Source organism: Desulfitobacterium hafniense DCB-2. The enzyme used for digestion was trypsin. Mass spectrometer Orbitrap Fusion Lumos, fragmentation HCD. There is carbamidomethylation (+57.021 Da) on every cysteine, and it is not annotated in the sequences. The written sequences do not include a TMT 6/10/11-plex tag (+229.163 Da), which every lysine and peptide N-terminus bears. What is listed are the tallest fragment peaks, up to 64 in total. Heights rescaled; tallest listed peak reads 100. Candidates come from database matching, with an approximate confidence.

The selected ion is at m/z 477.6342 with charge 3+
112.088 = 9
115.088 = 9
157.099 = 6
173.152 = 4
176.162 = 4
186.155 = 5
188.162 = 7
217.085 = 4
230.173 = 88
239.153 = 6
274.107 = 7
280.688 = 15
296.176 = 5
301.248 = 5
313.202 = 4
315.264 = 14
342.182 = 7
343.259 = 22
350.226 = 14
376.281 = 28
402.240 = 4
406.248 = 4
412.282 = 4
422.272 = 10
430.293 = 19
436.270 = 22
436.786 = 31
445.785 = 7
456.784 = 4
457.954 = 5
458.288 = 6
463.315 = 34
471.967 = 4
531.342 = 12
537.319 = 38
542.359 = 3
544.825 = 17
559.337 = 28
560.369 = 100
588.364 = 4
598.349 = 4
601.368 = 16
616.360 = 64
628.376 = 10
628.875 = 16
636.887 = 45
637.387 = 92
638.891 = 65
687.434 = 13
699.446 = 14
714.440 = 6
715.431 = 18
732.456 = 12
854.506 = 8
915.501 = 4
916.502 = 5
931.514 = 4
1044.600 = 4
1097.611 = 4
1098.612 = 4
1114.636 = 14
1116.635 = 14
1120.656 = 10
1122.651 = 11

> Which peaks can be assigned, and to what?
376.281 (y1 +K), 463.315 (y2 +S), 560.369 (y3 +P), 280.688 (y3^2), 436.786 (y6^2 +GVR), 544.825 (y8^2 +SE), 343.259 (b1 +L), 430.293 (b2 +S), 559.337 (b3 +E), 616.360 (b4 +G), 715.431 (b5 +V), 436.270 (b6^2 +R), 542.359 (y3-H2O), 699.446 (y4-NH3), 350.226 (y4-NH3^2), 412.282 (b2-H2O), 598.349 (b4-H2O), 854.506 (b6-NH3), 315.264 (a1), 531.342 (a3), 588.364 (a4), 687.434 (a5), 157.099 (internal GV), 217.085 (internal SE), 274.107 (internal SEG), 313.202 (internal GVR), 112.088 (imm. R-NH3), 230.173 (cleaved tag)

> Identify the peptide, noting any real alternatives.
LSEGVRPSK, probability 99%

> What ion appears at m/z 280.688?
What appears at m/z 280.688 is y3^2, namely the last 3 residues (PSK), charge 2+.